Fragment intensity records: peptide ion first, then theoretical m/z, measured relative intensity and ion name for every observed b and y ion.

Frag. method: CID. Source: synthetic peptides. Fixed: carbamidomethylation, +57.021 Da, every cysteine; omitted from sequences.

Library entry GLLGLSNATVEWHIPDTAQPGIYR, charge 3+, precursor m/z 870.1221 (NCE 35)
284.197	1	b3
338.182	1	y2
341.218	3	b4
454.302	8	b5
541.334	5	b6
559.285	9	y10++
605.341	17	y5
615.828	3	y11++
655.377	2	b7
684.357	11	y12++
689.859	6	b13++
726.414	4	b8
733.399	6	y6
746.401	11	b14++
777.397	17	y13++
794.928	1	b15++
804.436	2	y7
827.462	2	b9
841.918	37	y14++
852.441	5	b16++
891.452	14	y15++
902.965	1	b17++
905.484	4	y8
926.531	7	b10
938.484	3	b18++
941.976	29	y16++
977.495	21	y17++
1002.513	17	b19++
1020.511	2	y9
1034.516	39	y18++
1055.573	4	b11
1078.032	100	y19++
1079.550	30	b21++
1117.564	29	y10
1134.574	18	y20++
1136.092	6	b22++
1163.085	59	y21++
1217.624	1	b23++
1219.627	10	y22++
1230.648	3	y11
1241.652	3	b12
1491.795	3	b14

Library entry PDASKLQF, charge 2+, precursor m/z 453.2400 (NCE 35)
166.086	100	y1
213.087	45	b2
284.124	12	b3
294.145	12	y2
306.671	9	b6++
311.682	3	y5++
347.200	15	y6++
370.701	76	b7++
371.156	67	b4
404.714	12	y7++
407.229	27	y3
499.251	12	b5
535.324	9	y4
612.335	18	b6
622.356	33	y5
693.393	100	y6
740.394	52	b7
808.420	42	y7

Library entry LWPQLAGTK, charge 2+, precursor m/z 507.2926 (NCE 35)
300.171	51	b2
305.182	1	y3
357.711	23	y7++
450.751	1	y8++
489.303	3	y5
709.403	1	b6
714.414	100	y7

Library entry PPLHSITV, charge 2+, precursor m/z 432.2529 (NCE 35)
219.134	52	y2
266.648	3	b5++
278.658	2	y5++
308.197	2	b3
323.190	18	b6++
332.218	2	y3
373.713	100	b7++
383.727	11	y7++
419.250	2	y4
445.256	8	b4
532.288	5	b5
556.309	1	y5
645.372	67	b6
746.420	37	b7
766.446	5	y7